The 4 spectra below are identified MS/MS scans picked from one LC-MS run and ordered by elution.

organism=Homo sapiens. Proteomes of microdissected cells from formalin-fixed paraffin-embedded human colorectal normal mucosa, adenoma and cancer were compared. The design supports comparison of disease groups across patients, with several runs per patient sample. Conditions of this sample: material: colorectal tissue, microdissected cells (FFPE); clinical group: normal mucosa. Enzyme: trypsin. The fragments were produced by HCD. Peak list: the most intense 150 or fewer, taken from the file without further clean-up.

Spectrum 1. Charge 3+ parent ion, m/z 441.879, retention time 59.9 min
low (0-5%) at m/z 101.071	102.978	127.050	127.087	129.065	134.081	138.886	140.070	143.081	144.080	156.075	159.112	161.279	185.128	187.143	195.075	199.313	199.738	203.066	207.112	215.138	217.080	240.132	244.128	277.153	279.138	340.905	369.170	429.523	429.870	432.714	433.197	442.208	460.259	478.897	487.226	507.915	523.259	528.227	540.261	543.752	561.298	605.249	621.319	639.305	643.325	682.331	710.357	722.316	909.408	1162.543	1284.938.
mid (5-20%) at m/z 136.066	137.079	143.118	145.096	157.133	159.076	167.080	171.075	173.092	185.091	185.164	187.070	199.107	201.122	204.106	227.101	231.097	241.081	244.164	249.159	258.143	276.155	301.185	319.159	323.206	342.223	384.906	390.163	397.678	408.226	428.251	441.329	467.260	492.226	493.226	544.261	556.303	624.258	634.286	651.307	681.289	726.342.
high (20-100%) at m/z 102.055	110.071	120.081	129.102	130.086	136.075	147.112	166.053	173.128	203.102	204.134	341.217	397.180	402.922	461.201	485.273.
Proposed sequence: PEYAYGSAGSPPK
Confidence: 99%
Precursor neutral mass: 1322.615 Da
Fragment assignments: y(1) at 147.11, y(2) at 244.16, y(3) at 341.22, y(4) at 428.25, y(5) at 485.27, y(6) at 556.30, b(2) at 227.10, b(3) at 390.16, b(4) at 461.20, b(5) at 624.26, b(6) at 681.29, y(1)-H2O at 129.10, y(1)-NH3 at 130.09, y(3)-H2O at 323.21, y(5)-H2O at 467.26, y(11)-H2O^2 at 540.26, a(2) at 199.11, imm E at 102.06, imm Y at 136.08, imm Y iso1 at 137.08, y(3) iso1 at 342.22

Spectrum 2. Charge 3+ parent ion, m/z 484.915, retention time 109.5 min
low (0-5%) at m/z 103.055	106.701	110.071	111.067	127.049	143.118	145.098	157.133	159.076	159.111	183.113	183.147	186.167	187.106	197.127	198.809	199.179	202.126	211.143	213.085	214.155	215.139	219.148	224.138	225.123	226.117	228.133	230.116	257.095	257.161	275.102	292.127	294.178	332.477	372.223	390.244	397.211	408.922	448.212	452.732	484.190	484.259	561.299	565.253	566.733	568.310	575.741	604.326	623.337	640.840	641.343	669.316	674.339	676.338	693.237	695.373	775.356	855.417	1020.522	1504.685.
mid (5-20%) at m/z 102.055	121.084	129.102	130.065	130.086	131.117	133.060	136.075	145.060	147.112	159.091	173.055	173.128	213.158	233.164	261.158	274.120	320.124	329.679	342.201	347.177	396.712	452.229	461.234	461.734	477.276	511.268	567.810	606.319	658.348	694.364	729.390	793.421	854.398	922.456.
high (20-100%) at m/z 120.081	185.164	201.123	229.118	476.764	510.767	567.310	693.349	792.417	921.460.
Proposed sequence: DGFLVEVSESSRK
Confidence: 99%
Precursor neutral mass: 1451.723 Da
Fragment assignments: y(1) at 147.11, y(3) at 390.24, y(4) at 477.28, y(5) at 606.32, y(6) at 693.35, y(6)^2 at 347.18, y(7) at 792.42, y(7)^2 at 396.71, y(8) at 921.46, y(8)^2 at 461.23, y(9) at 1020.52, y(9)^2 at 510.77, y(10)^2 at 567.31, y(11)^2 at 640.84, b(2) at 173.06, b(3) at 320.12, y(1)-H2O at 129.10, y(1)-NH3 at 130.09, y(8)-H2O^2 at 452.23, a(2) at 145.06, a(3) at 292.13, VS-CO internal at 159.11, LV-CO internal at 185.16, VS internal at 187.11, VE-CO internal at 201.12, LV internal at 213.16, VE internal at 229.12, FL-CO internal at 233.16, FL internal at 261.16, LVE internal at 342.20, imm E at 102.06, imm F at 120.08, imm F iso1 at 121.08, LV-CO internal iso1 at 186.17, VE-CO internal iso1 at 202.13, y(7)^2 iso1 at 397.21, y(8)-H2O^2 iso1 at 452.73, y(8)^2 iso1 at 461.73, y(9)^2 iso1 at 511.27, y(10)^2 iso1 at 567.81, y(10)^2 iso2 at 568.31, y(11)^2 iso1 at 641.34, y(7) iso1 at 793.42, y(8) iso1 at 922.46

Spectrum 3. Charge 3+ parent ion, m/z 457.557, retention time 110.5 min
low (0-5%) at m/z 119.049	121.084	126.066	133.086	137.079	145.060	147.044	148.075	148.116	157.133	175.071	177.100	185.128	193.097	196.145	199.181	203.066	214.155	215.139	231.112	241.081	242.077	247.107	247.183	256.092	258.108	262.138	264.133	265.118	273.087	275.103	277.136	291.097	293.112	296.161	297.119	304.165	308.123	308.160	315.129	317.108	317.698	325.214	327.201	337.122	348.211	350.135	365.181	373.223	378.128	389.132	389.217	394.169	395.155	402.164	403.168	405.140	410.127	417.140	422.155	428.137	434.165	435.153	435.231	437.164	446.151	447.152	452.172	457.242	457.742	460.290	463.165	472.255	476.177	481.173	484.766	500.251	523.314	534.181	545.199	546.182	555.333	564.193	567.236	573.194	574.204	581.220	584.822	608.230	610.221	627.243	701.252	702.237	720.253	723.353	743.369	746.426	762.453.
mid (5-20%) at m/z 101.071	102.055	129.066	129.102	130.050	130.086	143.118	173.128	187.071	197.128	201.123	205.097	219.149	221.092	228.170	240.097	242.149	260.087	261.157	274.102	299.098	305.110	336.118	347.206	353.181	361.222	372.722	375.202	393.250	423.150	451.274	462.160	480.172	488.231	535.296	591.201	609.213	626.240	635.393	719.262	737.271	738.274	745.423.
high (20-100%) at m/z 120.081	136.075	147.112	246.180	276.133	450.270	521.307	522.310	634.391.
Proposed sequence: YGDSGEQIAGFVK
Confidence: 99%
Precursor neutral mass: 1369.649 Da
Fragment assignments: y(1) at 147.11, y(2) at 246.18, y(3) at 393.25, y(3)^2 at 197.13, y(4) at 450.27, y(5) at 521.31, y(5)^2 at 261.16, y(6) at 634.39, y(6)^2 at 317.70, y(7) at 762.45, b(2) at 221.09, b(3) at 336.12, b(4) at 423.15, b(5) at 480.17, b(6) at 609.21, b(7) at 737.27, y(1)-H2O at 129.10, y(1)-NH3 at 130.09, y(2)-H2O at 228.17, y(7)-NH3 at 745.42, b(4)-H2O at 405.14, b(5)-H2O at 462.16, b(6)-H2O at 591.20, b(7)-H2O at 719.26, a(2) at 193.10, a(3) at 308.12, a(4) at 395.16, a(6) at 581.22, AG internal at 129.07, SG internal at 145.06, IA-CO internal at 157.13, DS-CO internal at 175.07, GF-CO internal at 177.10, IA internal at 185.13, GE internal at 187.07, DS internal at 203.07, GF internal at 205.10, QI-CO internal at 214.16, EQ-H2O internal at 240.10, GDS-H2O internal at 242.08, QI internal at 242.15, SGE-H2O internal at 256.09, EQ internal at 258.11, GDS internal at 260.09, SGE internal at 274.10, AGF internal at 276.13, GEQ-H2O internal at 297.12, GFV internal at 304.17, GEQ internal at 315.13, GDSG internal at 317.11, AGFV internal at 375.20, DSGE internal at 389.13, IAGF internal at 389.22, SGEQ internal at 402.16, imm Q at 101.07, imm E at 102.06, imm F at 120.08, imm Y at 136.08, imm F iso1 at 121.08, imm Y iso1 at 137.08, y(1) iso1 at 148.12, y(2) iso1 at 247.18, SGE internal iso1 at 275.10, AGF internal iso1 at 277.14, b(3) iso1 at 337.12, SGEQ internal iso1 at 403.17, y(4) iso1 at 451.27, b(5)-H2O iso1 at 463.17, b(5) iso1 at 481.17, y(5) iso1 at 522.31, y(5) iso2 at 523.31, b(6) iso1 at 610.22, y(6) iso1 at 635.39, b(7) iso1 at 738.27, y(7)-NH3 iso1 at 746.43

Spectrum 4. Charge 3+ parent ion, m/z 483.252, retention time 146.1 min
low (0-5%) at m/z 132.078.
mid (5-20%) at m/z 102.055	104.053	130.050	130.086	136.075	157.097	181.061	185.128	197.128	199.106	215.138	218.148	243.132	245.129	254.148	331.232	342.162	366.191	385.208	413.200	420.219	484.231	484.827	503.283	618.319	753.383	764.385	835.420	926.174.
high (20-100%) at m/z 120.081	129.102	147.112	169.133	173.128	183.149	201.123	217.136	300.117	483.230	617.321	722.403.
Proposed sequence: SLPSDLAFNGDLAK
Confidence: 99%
Precursor neutral mass: 1446.734 Da
Fragment assignments: y(1) at 147.11, y(2) at 218.15, y(3) at 331.23, y(5) at 503.28, y(6) at 617.32, y(7) at 764.39, y(8) at 835.42, b(2) at 201.12, b(4) at 385.21, y(1)-H2O at 129.10, y(1)-NH3 at 130.09, a(2) at 173.13, LA internal at 185.13, PSD internal at 300.12, LPSD internal at 413.20, imm F at 120.08, y(6) iso1 at 618.32